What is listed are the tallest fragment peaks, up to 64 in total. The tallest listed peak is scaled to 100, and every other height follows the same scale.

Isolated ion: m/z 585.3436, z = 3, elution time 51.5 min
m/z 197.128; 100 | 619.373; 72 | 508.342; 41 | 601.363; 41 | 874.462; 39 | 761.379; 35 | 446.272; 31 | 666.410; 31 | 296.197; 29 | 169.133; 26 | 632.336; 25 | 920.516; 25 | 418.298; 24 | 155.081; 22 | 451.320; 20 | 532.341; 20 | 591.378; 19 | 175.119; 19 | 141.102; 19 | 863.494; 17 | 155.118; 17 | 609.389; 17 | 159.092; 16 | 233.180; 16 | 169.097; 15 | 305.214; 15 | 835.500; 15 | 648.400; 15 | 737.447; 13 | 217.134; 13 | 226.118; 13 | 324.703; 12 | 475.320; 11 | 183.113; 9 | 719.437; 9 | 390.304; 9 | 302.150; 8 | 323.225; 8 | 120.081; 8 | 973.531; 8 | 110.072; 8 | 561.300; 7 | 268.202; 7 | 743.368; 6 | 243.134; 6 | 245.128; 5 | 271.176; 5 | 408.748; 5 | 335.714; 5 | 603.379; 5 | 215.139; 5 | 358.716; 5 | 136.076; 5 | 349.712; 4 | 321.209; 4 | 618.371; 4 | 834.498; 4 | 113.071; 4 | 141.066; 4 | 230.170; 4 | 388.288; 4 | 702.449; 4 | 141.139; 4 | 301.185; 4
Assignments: 451.320 y1 +K[TMTpro], 508.342 y2 +G, 609.389 y3 +T, 666.410 y4 +G, 737.447 y5 +A, 834.498 y6 +P, 418.298 b1 +[TMTpro]-L, 475.320 b2 +G, 532.341 b3 +G, 619.373 b4 +S, 863.494 b6 +PF, 920.516 b7 +G, 591.378 y3-H2O, 296.197 y3-H2O(2+), 648.400 y4-H2O, 324.703 y4-H2O(2+), 719.437 y5-H2O, 408.748 y6-H2O(2+), 601.363 b4-H2O, 390.304 a1, 835.500 a6, 141.102 int PA-CO, 155.081 int GP, 169.097 int PA, 217.134 int PF-CO, 226.118 int GPA, 245.128 int PF, 302.150 int PFG, 120.081 imm F, 305.214 tag ion
Potential peptides:
1) [TMTpro]-LGGSPFGPAGTGK[TMTpro] [secure, 99%]
Modifications: a TMTpro tag on the N-terminus and a TMTpro tag on K13; Elemental formula: C67[13C]14H130N16[15N]4O22; Monoisotopic mass: 1753.0020 Da; Precursor error: +4.0 ppm; Cleavages seen: 11 of 12; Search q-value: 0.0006; Protein match: Cytoplasmic dynein 1 heavy chain 1 (DYNC1H1, Q14204); Residues: 1900-1912

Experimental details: In terms of species, the sample is from Homo sapiens. Recorded for this sample: strain: PC3; fraction: 18. The enzyme used for digestion was trypsin. The peptide ions were fragmented by HCD; the mass spectrometer was Q Exactive.